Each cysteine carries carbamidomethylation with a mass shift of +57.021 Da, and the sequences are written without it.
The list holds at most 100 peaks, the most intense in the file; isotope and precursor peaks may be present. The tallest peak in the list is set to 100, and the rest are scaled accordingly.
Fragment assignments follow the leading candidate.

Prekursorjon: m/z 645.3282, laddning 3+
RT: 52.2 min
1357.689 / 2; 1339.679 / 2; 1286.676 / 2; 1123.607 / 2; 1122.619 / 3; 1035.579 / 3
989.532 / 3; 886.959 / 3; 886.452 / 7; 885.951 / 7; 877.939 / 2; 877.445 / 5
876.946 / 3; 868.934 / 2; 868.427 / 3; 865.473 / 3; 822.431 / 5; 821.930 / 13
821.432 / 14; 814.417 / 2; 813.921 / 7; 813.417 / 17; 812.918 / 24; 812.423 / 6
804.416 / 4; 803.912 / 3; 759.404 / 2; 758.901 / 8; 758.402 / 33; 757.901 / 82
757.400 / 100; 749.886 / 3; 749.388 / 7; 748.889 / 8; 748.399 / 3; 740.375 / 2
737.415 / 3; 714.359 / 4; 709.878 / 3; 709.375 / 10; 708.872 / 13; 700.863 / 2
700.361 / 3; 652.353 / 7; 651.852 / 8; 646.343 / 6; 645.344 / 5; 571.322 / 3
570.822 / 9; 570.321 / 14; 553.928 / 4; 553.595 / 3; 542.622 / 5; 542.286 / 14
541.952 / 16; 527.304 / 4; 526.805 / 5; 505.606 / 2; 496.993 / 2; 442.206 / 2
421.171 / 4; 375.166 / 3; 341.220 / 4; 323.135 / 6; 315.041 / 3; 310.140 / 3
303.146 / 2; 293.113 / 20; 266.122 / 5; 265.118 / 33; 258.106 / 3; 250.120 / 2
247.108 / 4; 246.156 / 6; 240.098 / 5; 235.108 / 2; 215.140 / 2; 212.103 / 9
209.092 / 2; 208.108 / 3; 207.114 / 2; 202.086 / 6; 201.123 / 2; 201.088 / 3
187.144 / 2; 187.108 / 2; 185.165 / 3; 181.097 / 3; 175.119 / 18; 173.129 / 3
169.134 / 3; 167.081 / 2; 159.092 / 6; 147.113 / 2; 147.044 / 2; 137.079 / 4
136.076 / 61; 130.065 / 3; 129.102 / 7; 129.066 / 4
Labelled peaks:
757.400 → y12++
757.901 → y12++ M+1
136.076 → immonium Y
265.118 → a2
758.402 → y12++ M+2
812.918 → y13-NH3++
293.113 → b2
175.119 → y1
813.417 → y13-NH3++ M+1
821.432 → y13++
570.321 → y9++
708.872 → y11++
821.930 → y13++ M+1
709.375 → y11++ M+1
212.103 → internal PN
570.822 → y9++ M+1
748.889 → y12-NH3++
651.852 → y10++
758.901 → y12++ M+3
813.921 → y13-NH3++ M+2
885.951 → y14++
886.452 → y14++ M+1
749.388 → y12-NH3++ M+1
652.353 → y10++ M+1
812.423 → y13-H2O++
526.805 → y8++
822.431 → y13++ M+2
877.445 → y14-NH3++
266.122 → a2 M+1
421.171 → b3
137.079 → immonium Y M+1
527.304 → y8++ M+1
571.322 → y9++ M+2
737.415 → y5-NH3
700.361 → y11-NH3++
709.878 → y11++ M+2
865.473 → y6-NH3
1035.579 → y8-NH3
876.946 → y14-H2O++
886.959 → y14++ M+2
375.166 → internal PNY
749.886 → y12-NH3++ M+2
748.399 → y12-H2O++
877.939 → y14-NH3++ M+1
814.417 → y13-NH3++ M+3
700.863 → y11-NH3++ M+1
Candidate: YEQPNYSGLQYFLRR (0.99)
Modified residues: none; Molecular formula: C89H128N24O25; Theoretical neutral mass: 1932.9482 Da; Precursor mass error: +7.5 ppm; Share of listed intensity explained: 75%; Source protein: Gamma-crystallin D (CRYGD, P07320); Measured neutral mass: 1932.963 Da; Peptide ends: one end was not made by the enzyme

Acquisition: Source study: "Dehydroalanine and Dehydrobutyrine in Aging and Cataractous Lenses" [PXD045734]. The analysed material came from Homo sapiens. Lens regions homogenized and split into water-soluble, urea-soluble and urea-insoluble fractions; reduced, alkylated, trypsin-digested, STAGE-tip cleaned; nanoLC C18 90-min gradient, Q Exactive Plus, data-dependent HCD MS/MS. The sample: material: lens fiber cells; extract: urea-insoluble fraction; lens region: outer nucleus. Enzyme used for proteolysis: trypsin. Note that fragmentation was by HCD.